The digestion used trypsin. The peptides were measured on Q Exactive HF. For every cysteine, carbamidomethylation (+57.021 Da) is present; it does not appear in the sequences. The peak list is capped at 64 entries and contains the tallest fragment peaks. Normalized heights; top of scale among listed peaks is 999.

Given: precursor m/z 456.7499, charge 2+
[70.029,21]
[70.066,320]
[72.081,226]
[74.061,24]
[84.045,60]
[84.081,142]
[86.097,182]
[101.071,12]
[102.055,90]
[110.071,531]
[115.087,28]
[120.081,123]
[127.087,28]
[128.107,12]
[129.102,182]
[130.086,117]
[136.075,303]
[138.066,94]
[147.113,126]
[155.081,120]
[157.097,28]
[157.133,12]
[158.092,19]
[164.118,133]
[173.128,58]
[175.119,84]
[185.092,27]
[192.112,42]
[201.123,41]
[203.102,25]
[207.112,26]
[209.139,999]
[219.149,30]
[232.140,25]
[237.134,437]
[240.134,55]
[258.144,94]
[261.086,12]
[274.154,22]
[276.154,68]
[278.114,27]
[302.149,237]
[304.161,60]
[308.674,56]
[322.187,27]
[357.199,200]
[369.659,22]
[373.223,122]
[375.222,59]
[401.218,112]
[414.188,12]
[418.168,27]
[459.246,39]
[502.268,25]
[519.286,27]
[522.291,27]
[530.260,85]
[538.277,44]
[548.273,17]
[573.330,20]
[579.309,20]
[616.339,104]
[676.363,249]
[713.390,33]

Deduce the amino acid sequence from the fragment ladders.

The 2+ precursor ion, m/z 456.7499, has neutral mass 911.485 Da.

Beginning at water plus a proton (19.018), read the y ions from the C-terminus:
y1 147.113: +128.095 = K
y2 276.154: +129.041 = E
y3 375.222: +99.068 = V
y4 522.291: +147.069 = F
y5 579.309: +57.018 = G
y6 676.363: +97.054 = P
Going from the last y ion to the whole peptide (MH+): 236.13 = possibly H + V (order not shown)

The b ladder begins at 1.007 (a proton) and is read from the N-terminus:
b2 237.134: +236.127 = possibly H + V (order not shown)
b 538.277: +301.143 = an unresolved gap
The last b ion falls 356.20 short of MH+ minus water, which corresponds to an unresolved gap

Combined: [gap 236.127]PGFVEK. These steps give only the mass of each gap.

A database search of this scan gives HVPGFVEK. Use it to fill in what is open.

Gap 236.127 -> HV (236.127)
Calculated mass 911.487 Da; observed 911.485 Da.

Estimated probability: 99%
Annotated peaks: y1 = 147.113, y2 = 276.154, y3 = 375.222, y4 = 522.291, y5 = 579.309, y6 = 676.363, b2 = 237.134, b5 = 538.277, y1-H2O = 129.102, y1-NH3 = 130.086, y2-H2O = 258.144, a2 = 209.139, int PG-CO = 127.087, int PG = 155.081, int PGF = 302.149, int VPGF = 401.218, int PGFVE = 530.260, imm. P = 70.066, imm. V = 72.081, imm. E-H2O = 84.045, imm. K-NH3 = 84.081, imm. E = 102.055, imm. H = 110.071, imm. F = 120.081